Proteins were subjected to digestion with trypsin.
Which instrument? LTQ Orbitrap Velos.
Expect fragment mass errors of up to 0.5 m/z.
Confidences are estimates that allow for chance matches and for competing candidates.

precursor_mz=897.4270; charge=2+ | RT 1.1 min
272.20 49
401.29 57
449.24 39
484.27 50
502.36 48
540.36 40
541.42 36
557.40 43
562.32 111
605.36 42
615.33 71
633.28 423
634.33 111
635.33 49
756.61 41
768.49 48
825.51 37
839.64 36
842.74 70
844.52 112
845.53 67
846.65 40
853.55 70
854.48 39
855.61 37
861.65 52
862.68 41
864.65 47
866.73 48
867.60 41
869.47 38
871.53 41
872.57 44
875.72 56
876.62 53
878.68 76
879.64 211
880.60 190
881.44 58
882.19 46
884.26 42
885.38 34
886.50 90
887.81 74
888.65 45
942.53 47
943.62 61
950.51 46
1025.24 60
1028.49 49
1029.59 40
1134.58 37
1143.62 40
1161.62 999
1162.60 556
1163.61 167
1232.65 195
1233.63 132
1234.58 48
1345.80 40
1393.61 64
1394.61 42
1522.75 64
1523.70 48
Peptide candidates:
* DMAMLAPGYTQTLEPR, probability 99%
Mods: none
Chemical formula: C77H124N20O25S2
Precursor mass error: -5.2 ppm
Backbone bonds with an ion: 6 of 15
Order taken from the database: D1-M4, P7-Y9, T10-L13, P15-R16
Matched peaks: 272.20 [y2] | 401.29 [y3] | 844.52 [y7] | 1161.62 [y10] | 1232.65 [y11] | 1345.80 [y12] | 449.24 [b4] | 562.32 [b5] | 633.28 [b6] | 950.51 [b9] | 1393.61 [b13] | 1522.75 [b14] | 1143.62 [y10-H2O] | 605.36 [a6] | 634.33 [b6 13C] | 845.53 [y7 13C] | 1162.60 [y10 13C] | 1233.63 [y11 13C] | 1394.61 [b13 13C] | 1523.70 [b14 13C]